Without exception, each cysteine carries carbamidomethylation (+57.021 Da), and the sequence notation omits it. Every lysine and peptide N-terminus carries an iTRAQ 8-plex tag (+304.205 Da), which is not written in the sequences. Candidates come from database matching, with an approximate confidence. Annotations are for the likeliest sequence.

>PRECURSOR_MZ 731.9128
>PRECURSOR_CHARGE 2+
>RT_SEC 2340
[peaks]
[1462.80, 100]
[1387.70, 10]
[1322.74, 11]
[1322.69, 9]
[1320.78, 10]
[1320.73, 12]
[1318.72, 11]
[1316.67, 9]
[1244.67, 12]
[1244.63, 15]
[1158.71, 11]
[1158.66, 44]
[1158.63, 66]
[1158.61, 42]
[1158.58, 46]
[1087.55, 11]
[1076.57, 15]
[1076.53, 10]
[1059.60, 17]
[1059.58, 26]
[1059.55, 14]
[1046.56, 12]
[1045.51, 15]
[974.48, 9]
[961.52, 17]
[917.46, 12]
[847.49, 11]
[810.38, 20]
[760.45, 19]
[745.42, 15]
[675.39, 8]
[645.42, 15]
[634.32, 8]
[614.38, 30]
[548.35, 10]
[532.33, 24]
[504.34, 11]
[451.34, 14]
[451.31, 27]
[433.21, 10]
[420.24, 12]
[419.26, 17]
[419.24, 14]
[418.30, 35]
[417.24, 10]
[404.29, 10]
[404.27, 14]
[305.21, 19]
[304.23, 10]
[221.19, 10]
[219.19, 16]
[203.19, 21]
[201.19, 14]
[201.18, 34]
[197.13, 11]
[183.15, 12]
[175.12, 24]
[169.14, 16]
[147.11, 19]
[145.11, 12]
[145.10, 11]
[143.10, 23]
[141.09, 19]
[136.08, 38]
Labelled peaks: y1 = 175.12; y3 = 417.24; y7 = 917.46; y8 = 1045.51; b1 = 418.30; b3 = 675.39; b6 = 1046.56; precursor = 1462.80; whole tag = 305.21
Leading candidate: LQEIEELER 0.90
Modified residues: only the fixed ones
Chemical formula: C56[13C]7H107N16[15N]O22
Mass error: +8.8 ppm
Matched intensity: 19%
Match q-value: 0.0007
Protein's organism: Felis catus
Observed mass: 1461.811 Da

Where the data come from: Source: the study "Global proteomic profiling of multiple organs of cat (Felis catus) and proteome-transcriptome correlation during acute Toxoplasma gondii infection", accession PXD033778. Derived from Felis catus. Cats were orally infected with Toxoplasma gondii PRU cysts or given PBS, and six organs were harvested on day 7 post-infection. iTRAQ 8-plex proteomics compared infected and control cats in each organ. Experimental condition: time: 7 days post-infection. The proteins had been digested by trypsin. The mass spectrometer was TripleTOF 5600.